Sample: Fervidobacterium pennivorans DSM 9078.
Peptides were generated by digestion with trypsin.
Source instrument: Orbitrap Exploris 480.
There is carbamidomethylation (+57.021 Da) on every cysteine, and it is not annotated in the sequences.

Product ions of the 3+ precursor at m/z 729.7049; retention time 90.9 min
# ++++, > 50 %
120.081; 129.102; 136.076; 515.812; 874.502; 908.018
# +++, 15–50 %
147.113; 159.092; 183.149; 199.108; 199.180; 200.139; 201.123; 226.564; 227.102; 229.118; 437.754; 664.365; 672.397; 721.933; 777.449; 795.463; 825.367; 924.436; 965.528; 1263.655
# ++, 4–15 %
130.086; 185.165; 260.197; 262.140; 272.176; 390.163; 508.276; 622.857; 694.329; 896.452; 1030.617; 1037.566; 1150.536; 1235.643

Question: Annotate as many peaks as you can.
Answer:
| m/z | ion |
|---|---|
| 120.081 | imm(F) |
| 129.102 | y1-H2O |
| 130.086 | y1-NH3 |
| 136.076 | imm(Y) |
| 147.113 | y1 |
| 159.092 | imm(W) |
| 199.108 | int PE-CO |
| 227.102 | int PE |
| 262.140 | y2 |
| 272.176 | a2 |
| 390.163 | int PEY |
| 437.754 | y8++ |
| 508.276 | y4 |
| 664.365 | y6 |
| 694.329 | b5 |
| 777.449 | y7 |
| 825.367 | b6 |
| 874.502 | y8 |
| 924.436 | b7 |
| 1037.566 | y9 |
| 1150.536 | b9 |
| 1263.655 | y11 |

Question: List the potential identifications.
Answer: WLEQHMVPEYPLGVFVDK
Posterior probability: 99%